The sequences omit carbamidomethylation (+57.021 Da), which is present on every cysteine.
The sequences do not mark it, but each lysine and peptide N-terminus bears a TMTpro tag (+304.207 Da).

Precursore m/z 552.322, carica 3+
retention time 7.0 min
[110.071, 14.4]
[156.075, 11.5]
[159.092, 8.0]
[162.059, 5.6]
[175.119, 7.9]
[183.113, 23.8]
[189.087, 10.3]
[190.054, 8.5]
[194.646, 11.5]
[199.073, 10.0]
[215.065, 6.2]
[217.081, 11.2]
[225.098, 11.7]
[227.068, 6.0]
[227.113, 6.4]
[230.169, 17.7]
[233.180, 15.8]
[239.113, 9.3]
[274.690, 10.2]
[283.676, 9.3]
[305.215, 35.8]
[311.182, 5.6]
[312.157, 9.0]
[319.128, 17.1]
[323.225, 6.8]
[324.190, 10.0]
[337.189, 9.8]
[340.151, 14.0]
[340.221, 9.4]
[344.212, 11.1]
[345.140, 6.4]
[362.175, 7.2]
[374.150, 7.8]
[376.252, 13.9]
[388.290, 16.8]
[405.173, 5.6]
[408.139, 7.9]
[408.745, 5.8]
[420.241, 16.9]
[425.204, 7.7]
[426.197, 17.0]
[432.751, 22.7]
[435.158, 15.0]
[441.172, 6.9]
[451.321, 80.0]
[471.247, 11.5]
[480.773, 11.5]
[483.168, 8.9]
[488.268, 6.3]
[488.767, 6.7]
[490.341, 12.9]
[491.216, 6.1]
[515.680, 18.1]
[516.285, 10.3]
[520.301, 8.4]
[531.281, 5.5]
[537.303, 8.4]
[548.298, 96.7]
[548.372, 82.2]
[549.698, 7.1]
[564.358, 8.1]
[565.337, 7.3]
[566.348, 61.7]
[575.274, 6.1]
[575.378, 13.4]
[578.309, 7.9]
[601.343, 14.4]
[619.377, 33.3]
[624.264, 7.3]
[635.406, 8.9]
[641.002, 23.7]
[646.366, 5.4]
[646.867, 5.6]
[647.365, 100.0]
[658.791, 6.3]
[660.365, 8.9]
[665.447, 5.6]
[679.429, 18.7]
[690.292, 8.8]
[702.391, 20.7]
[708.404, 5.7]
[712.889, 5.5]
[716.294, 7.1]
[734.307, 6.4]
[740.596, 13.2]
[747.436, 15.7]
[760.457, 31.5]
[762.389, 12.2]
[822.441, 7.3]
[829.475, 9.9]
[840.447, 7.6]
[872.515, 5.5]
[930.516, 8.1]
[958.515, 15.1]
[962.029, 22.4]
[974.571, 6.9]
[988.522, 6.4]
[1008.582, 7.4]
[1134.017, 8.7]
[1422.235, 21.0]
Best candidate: DQVISELDK
Probability correct: 0.99
Chemical formula: C60[13C]14H125N13[15N]4O24 | Calculated monoisotopic mass: 1653.9434 Da | From protein: Disks large homolog 5 (DLG5, Q8TDM6) | Location: 440-448 | Taxon: Homo sapiens | Measured neutral mass: 1653.944 Da | Stretches of unproven order: S5-E6
Fragment annotation:
451.321 → y1 +K
566.348 → y2 +D
283.676 → y2 2+
679.429 → y3 +L
340.221 → y3 2+
1008.582 → y6 +ISE
420.241 → b1 +D
548.298 → b2 +Q
647.365 → b3 +V
760.457 → b4 +I
531.281 → b2-NH3
829.475 → b5-H2O
958.515 → b6-H2O
520.301 → a2
619.377 → a3
305.215 → tag ion

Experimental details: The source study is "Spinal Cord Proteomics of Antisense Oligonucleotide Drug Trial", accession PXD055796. Taxonomy: Homo sapiens. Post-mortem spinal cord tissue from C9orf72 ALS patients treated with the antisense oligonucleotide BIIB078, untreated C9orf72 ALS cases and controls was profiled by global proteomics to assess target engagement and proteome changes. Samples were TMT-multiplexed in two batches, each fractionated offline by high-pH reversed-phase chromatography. The sample: run type: fraction series; material: spinal cord tissue; extract: high-pH reversed-phase peptide fraction; fraction: 60. Digest: trypsin. Acquisition details: instrument Orbitrap Astral, fragmentation HCD.